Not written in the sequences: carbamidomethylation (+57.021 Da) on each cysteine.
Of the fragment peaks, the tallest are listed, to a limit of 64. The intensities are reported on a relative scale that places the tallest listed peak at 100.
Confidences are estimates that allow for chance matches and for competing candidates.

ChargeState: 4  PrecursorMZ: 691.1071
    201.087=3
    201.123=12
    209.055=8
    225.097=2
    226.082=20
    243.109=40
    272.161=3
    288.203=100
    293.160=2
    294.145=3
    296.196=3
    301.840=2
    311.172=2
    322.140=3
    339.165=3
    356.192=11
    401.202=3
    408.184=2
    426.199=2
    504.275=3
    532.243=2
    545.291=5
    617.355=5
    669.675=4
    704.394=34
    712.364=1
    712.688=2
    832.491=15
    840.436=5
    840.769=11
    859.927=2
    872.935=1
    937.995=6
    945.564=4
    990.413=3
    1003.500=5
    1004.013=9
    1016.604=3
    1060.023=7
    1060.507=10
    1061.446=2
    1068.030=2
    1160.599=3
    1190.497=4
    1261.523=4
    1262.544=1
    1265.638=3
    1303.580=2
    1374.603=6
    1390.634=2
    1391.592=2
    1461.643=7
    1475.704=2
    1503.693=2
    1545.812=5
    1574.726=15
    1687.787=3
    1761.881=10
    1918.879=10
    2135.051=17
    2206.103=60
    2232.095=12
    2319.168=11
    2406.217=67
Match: NQISLAEMITDRDEEALKSLTDIR [firm]
Elemental formula: C115H197N33O43S
Calculated mass: 2760.3964 Da
Precursor error: +1.1 ppm
Share of listed intensity explained: 76%
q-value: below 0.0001
Protein match: Nucleosome assembly protein (SMACR_04506, A0A8S9A309)
Species: Sordaria macrospora
Observed mass: 2760.399 Da
Residues the ladder does not order: N1-Q2, T10-D11, R12-E15, T21-D22, I23-R24
Marked peaks:
    201.087=3 (AE internal)
    201.123=12 (IS internal)
    209.055=8 (unknown)
    225.097=2 (b2-H2O)
    226.082=20 (b2-NH3)
    243.109=40 (b2)
    272.161=3 (SLA internal)
    288.203=100 (y2)
    293.160=2 (unknown)
    294.145=3 (unknown)
    296.196=3 (unknown)
    301.840=2 (unknown)
    311.172=2 (unknown)
    322.140=3 (unknown)
    339.165=3 (b3-NH3)
    356.192=11 (b3)
    401.202=3 (SLAE internal)
    408.184=2 (unknown)
    426.199=2 (b4-NH3)
    504.275=3 (y4)
    532.243=2 (unknown)
    545.291=5 (unknown)
    617.355=5 (y5)
    669.675=4 (unknown)
    704.394=34 (y6)
    712.364=1 (y18+++)
    712.688=2 (unknown)
    832.491=15 (y7)
    840.436=5 (y22+++)
    840.769=11 (y22+++ isotope)
    859.927=2 (unknown)
    872.935=1 (y15-NH3++)
    937.995=6 (y16++)
    945.564=4 (y8)
    990.413=3 (unknown)
    1003.500=5 (y17++)
    1004.013=9 (unknown)
    1016.604=3 (y9)
    1060.023=7 (unknown)
    1060.507=10 (unknown)
    1061.446=2 (unknown)
    1068.030=2 (y18++)
    1160.599=3 (unknown)
    1190.497=4 (unknown)
    1261.523=4 (unknown)
    1262.544=1 (unknown)
    1265.638=3 (unknown)
    1303.580=2 (unknown)
    1374.603=6 (unknown)
    1390.634=2 (unknown)
    1391.592=2 (unknown)
    1461.643=7 (unknown)
    1475.704=2 (unknown)
    1503.693=2 (unknown)
    1545.812=5 (y13)
    1574.726=15 (unknown)
    1687.787=3 (unknown)
    1761.881=10 (y15)
    1918.879=10 (unknown)
    2135.051=17 (y18)
    2206.103=60 (y19)
    2232.095=12 (unknown)
    2319.168=11 (y20)
    2406.217=67 (y21)

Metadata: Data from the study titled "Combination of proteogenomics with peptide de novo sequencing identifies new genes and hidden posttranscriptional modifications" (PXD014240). The sample comes from Sordaria macrospora. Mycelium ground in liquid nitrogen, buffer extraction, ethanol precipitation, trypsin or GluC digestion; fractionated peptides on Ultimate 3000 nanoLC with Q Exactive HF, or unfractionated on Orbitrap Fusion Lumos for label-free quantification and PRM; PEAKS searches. Experimental condition: strain: R19027 (wild type); genotype: wild type; genome: PRJNA391581; material: mycelium; time: 7 days; medium: BMM liquid medium; method: trypsin digestion, pH 8. Protein cleavage by trypsin.